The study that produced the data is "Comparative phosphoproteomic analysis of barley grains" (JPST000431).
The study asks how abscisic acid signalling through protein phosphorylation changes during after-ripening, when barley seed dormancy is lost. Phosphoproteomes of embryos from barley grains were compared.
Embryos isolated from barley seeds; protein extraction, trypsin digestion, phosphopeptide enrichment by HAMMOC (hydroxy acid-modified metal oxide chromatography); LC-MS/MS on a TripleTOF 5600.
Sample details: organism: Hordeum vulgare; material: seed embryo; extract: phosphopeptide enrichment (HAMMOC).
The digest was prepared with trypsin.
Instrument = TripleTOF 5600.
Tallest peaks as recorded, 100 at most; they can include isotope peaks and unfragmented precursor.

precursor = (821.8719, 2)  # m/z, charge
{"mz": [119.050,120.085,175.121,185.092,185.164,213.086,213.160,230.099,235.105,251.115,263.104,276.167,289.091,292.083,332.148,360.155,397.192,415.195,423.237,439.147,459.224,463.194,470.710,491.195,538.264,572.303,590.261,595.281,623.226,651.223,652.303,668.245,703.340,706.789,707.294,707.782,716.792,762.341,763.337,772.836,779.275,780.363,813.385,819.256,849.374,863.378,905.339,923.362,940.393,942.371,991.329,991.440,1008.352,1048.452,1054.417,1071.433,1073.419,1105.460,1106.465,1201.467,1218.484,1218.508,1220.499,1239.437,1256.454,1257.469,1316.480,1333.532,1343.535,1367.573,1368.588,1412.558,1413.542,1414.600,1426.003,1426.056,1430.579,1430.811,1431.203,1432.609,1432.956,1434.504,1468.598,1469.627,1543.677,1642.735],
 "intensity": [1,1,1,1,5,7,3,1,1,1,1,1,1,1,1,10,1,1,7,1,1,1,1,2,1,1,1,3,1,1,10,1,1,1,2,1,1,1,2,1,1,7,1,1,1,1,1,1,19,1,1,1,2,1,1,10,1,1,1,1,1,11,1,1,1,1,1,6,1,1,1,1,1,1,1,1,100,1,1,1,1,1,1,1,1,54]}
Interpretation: VIPDFMC(cam)QGGDFTR
Chance of being right: 99%
Modifications: carbamidomethylation on C7
Chemical formula: C71H107N19O22S2
Monoisotopic mass: 1641.7279 Da
Backbone bonds with an ion: 13 of 13
Measured neutral mass: 1641.729 Da
Residues whose order the peaks leave open: none
Fragment matches: 175.121 (y1) | 276.167 (y2) | 423.237 (y3) | 538.264 (y4) | 595.281 (y5) | 652.303 (y6) | 780.363 (y7) | 940.393 (y8) | 1071.433 (y9) | 1218.508 (y10) | 1333.532 (y11) | 1430.579 (y12) | 1543.677 (y13) | 213.160 (b2) | 572.303 (b5) | 703.340 (b6) | 863.378 (b7) | 991.440 (b8) | 1048.452 (b9) | 1105.460 (b10) | 1220.499 (b11) | 1367.573 (b12) | 1468.598 (b13) | 762.341 (y7-H2O) | 763.337 (y7-NH3) | 923.362 (y8-NH3) | 1054.417 (y9-NH3) | 1201.467 (y10-NH3) | 1316.480 (y11-NH3) | 1412.558 (y12-H2O) | 1413.542 (y12-NH3) | 706.789 (y12-H2O++) | 707.294 (y12-NH3++) | 185.164 (a2) | 1642.735 (p) | 185.092 (internal PD-CO) | 213.086 (internal PD) | 263.104 (internal DF) | 360.155 (internal PDF) | 439.147 (internal FMC(cam)) | 491.195 (internal PDFM) | 651.223 (internal PDFMC(cam)) | 1106.465 (b10 iso1) | 1368.588 (b12 iso1)